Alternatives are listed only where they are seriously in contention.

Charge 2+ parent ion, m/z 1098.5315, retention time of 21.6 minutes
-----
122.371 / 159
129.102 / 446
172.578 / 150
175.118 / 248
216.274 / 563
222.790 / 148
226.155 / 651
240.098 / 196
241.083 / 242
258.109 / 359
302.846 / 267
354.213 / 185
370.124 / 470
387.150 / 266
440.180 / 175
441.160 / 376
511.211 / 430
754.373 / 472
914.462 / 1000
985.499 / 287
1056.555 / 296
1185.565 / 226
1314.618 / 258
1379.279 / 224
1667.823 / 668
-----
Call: QEEAAPKQEEAAPKQEQER (confidence 0.99)
Mods: none | Chemical formula: C90H146N28O36 | Theoretical neutral mass: 2195.0455 Da | Error: +1.4 ppm | Intensity explained: 74% | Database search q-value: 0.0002 | Precursor neutral mass: 2195.048 Da
Fragment ions:
914.462: y7
1667.823: y14
226.155: int. PK
754.373: b7
370.124: b3-NH3
511.211: b5-H2O
441.160: b4-NH3
258.109: b2
985.499: y8
387.150: b3
1314.618: y11
175.118: y1
241.083: b2-NH3
1185.565: y10
240.098: b2-H2O
354.213: int. PKQ
440.180: b4-H2O

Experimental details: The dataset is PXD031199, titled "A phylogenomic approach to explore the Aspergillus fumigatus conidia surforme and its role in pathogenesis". The sample: material: conidial surface peptides (trypsin shaving); medium: potato dextrose agar. enzyme=trypsin. For these measurements the instrument was Q Exactive HF.